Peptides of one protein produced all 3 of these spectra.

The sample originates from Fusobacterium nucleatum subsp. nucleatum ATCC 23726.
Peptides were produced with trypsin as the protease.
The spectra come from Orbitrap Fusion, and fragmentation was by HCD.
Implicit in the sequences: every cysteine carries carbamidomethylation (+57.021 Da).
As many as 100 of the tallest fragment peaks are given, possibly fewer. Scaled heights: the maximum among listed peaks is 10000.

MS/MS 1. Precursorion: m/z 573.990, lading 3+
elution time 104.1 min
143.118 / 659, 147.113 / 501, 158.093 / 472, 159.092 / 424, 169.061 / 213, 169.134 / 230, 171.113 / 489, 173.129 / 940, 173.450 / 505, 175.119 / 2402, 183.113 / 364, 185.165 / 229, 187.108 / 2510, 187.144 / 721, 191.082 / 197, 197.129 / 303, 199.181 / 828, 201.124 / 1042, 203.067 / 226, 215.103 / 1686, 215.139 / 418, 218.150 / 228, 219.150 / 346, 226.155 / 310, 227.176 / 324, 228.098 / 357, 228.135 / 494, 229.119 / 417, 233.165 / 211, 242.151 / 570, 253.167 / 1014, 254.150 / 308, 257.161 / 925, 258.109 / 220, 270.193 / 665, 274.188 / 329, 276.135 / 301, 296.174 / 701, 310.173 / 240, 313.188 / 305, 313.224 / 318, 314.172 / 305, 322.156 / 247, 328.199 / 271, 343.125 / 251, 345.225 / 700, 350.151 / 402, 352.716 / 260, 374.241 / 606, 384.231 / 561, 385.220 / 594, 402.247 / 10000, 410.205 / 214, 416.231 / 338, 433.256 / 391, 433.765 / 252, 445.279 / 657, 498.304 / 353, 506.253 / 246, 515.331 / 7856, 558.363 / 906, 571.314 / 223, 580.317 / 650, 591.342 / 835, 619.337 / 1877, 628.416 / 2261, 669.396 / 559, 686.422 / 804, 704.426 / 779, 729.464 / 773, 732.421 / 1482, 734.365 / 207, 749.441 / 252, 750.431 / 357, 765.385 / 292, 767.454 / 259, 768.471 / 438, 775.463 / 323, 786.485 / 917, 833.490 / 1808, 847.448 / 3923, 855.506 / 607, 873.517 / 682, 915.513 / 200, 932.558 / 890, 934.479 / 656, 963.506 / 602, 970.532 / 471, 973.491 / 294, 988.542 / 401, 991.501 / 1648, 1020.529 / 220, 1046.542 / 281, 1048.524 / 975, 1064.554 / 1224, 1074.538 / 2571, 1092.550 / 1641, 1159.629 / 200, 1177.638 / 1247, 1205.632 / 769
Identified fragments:
internal LG-CO 143.12
y1-NH3 158.09
imm W 159.09
internal LG 171.11
y1 175.12
internal TL-CO 187.14
internal TL-H2O 197.13
internal LL-CO 199.18
internal LD-CO 201.12
internal DS 203.07
internal TL 215.14
internal LL 227.18
internal GAV 228.14
internal LD 229.12
internal LGA 242.15
b2-NH3 253.17
y2-NH3 257.16
b2 270.19
y2 274.19
b4²⁺ 310.17
internal YW-CO 322.16
y3-NH3 328.20
y3 345.23
internal YW 350.15
y4-NH3 385.22
y4 402.25
b3-NH3 416.23
b3 433.26
y5-NH3 498.30
internal RYW 506.25
y5 515.33
a4 591.34
b4 619.34
y6 628.42
a5 704.43
y7 729.46
b5 732.42
y8-H2O 768.47
y8 786.49
b6 847.45
y9-H2O 855.51
y9 873.52
b7 934.48
a8 963.51
y10-H2O 970.53
b8-H2O 973.49
y10 988.54
b8 991.50
a9 1064.55
b9-H2O 1074.54
b9 1092.55
a10 1177.64
b10 1205.63
Match: IRYWLDSGTLLGAVR
Confidence: 0.99
Close rivals: none

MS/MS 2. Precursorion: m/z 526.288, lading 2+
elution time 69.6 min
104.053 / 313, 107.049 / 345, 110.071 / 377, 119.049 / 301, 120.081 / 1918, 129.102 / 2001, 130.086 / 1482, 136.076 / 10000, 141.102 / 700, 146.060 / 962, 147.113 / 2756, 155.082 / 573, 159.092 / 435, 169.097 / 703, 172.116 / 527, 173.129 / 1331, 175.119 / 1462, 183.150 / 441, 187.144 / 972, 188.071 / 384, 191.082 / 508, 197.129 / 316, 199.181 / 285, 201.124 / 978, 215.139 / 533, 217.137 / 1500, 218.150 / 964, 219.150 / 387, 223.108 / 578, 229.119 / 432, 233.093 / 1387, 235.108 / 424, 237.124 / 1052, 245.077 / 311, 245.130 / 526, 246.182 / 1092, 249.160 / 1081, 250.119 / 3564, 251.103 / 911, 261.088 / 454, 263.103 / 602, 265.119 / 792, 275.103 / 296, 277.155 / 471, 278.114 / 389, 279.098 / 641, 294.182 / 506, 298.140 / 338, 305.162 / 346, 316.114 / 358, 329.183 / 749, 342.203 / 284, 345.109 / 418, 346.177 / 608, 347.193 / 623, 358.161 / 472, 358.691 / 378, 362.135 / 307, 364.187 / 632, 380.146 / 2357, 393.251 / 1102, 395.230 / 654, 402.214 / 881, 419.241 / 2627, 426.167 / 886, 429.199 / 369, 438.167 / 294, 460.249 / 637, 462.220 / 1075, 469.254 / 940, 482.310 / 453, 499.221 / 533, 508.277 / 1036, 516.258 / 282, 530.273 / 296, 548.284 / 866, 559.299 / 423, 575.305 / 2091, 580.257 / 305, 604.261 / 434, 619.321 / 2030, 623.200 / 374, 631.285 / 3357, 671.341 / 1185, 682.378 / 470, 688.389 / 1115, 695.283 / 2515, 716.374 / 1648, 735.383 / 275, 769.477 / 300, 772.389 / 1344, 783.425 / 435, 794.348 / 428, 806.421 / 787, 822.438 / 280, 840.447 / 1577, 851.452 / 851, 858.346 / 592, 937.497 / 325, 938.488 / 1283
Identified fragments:
y1-H2O 129.10
y1-NH3 130.09
imm Y 136.08
y1 147.11
a2 173.13
b2 201.12
y2 218.15
internal DEA 316.11
y3-H2O 329.18
internal ILD 342.20
b3-H2O 346.18
y3 347.19
internal LDE 358.16
b3 364.19
internal LDEA 429.20
y4 462.22
y5 575.31
y6 688.39
y7 851.45
y8 938.49
Match: ISYILDEAK
Confidence: 0.99
Close rivals: none

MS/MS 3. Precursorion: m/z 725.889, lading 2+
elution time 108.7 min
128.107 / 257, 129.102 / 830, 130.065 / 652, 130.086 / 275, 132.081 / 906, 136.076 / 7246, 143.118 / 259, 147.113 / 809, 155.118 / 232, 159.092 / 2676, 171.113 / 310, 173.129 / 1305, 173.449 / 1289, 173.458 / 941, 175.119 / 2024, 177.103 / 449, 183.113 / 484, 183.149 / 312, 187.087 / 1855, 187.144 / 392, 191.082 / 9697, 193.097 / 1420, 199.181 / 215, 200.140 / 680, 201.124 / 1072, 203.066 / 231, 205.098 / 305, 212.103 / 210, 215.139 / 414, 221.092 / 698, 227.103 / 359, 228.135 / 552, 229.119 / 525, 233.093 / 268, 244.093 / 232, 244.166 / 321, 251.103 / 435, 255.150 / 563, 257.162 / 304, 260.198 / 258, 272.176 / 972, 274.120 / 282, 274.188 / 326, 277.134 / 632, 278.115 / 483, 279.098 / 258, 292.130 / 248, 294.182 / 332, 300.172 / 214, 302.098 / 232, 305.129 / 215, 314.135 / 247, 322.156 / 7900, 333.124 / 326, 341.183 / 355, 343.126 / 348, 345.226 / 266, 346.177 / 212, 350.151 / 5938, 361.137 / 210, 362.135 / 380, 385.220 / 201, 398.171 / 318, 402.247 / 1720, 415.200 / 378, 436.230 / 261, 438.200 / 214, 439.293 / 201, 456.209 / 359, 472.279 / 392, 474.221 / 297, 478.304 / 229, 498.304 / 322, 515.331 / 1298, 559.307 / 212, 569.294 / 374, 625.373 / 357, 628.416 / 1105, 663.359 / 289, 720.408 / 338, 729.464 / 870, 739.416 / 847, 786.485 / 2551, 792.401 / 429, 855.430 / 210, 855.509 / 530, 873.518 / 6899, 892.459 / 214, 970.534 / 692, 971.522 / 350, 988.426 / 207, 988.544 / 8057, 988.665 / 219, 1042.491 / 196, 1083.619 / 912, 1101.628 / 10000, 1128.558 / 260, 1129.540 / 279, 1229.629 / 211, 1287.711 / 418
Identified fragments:
imm Y 136.08
internal LG-CO 143.12
imm W 159.09
internal LG 171.11
y1 175.12
internal TL-CO 187.14
internal LD-CO 201.12
internal DS 203.07
internal TL 215.14
internal LD 229.12
y2-NH3 257.16
internal WL-CO 272.18
y2 274.19
internal WL 300.17
a2 322.16
y3 345.23
b2 350.15
internal DSGT 361.14
y4-NH3 385.22
y4 402.25
internal WLD 415.20
y5-NH3 498.30
y5 515.33
y6 628.42
y7 729.46
y8 786.49
y9-H2O 855.51
y9 873.52
y10-H2O 970.53
y10-NH3 971.52
y10 988.54
y11-H2O 1083.62
y11 1101.63
y12 1287.71
Match: YWLDSGTLLGAVR
Confidence: 0.99
Close rivals: none
Probable co-eluting peptide: NIDNRELFESYENIFNR, charge 3, m/z 725.02; its peaks: b2 228.14, y3 436.23, y5 663.36, y6 792.40, b7 855.43, y8 1042.49

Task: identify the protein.
LICD family protein (HMPREF0397_0425, D5RB40).

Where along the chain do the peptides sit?
IRYWLDSGTLLGAVR (34-48), YWLDSGTLLGAVR (36-48), ISYILDEAK (176-184).

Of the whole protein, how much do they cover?
Out of 265 residues, 24; that is 9%.